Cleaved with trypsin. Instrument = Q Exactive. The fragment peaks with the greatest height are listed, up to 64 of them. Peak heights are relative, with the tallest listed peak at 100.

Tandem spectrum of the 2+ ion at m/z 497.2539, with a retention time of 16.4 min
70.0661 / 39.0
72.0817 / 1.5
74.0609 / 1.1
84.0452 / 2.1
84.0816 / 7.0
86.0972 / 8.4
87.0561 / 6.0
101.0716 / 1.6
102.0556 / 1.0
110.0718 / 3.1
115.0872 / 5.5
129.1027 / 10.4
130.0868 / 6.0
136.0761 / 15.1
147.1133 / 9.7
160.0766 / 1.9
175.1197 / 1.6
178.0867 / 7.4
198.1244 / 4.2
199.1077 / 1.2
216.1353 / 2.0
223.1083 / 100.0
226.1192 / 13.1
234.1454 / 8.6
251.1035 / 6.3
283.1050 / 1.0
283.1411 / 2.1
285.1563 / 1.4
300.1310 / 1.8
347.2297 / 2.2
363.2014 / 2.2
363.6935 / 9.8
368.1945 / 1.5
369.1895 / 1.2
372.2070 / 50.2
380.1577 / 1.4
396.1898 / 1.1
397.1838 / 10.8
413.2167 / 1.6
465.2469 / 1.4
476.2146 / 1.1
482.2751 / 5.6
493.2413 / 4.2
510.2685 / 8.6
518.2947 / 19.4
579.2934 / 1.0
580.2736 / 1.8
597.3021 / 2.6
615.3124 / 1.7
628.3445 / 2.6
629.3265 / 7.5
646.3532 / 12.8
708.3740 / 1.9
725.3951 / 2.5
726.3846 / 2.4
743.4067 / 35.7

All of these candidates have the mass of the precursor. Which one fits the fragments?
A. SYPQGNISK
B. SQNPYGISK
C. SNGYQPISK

Answer A: SYPQGNISK.

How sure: 99%
Fragment ions: 147.1133 (y1); 234.1454 (y2); 347.2297 (y3); 518.2947 (y5); 646.3532 (y6); 743.4067 (y7); 372.2070 (y7^2); 251.1035 (b2); 476.2146 (b4); 129.1027 (y1-H2O); 130.0868 (y1-NH3); 216.1353 (y2-H2O); 628.3445 (y6-H2O); 629.3265 (y6-NH3); 725.3951 (y7-H2O); 726.3846 (y7-NH3); 363.2014 (y7-H2O^2); 363.6935 (y7-NH3^2); 223.1083 (a2); 198.1244 (int PQ-CO); 226.1192 (int PQ); 283.1411 (int PQG); 285.1563 (int GNI); 300.1310 (int QGN); 397.1838 (int PQGN); 413.2167 (int QGNI); 510.2685 (int PQGNI); 597.3021 (int PQGNIS); 70.0661 (imm P); 84.0452 (imm Q-NH3); 84.0816 (imm K-NH3); 86.0972 (imm L/I); 87.0561 (imm N); 101.0716 (imm Q); 136.0761 (imm Y)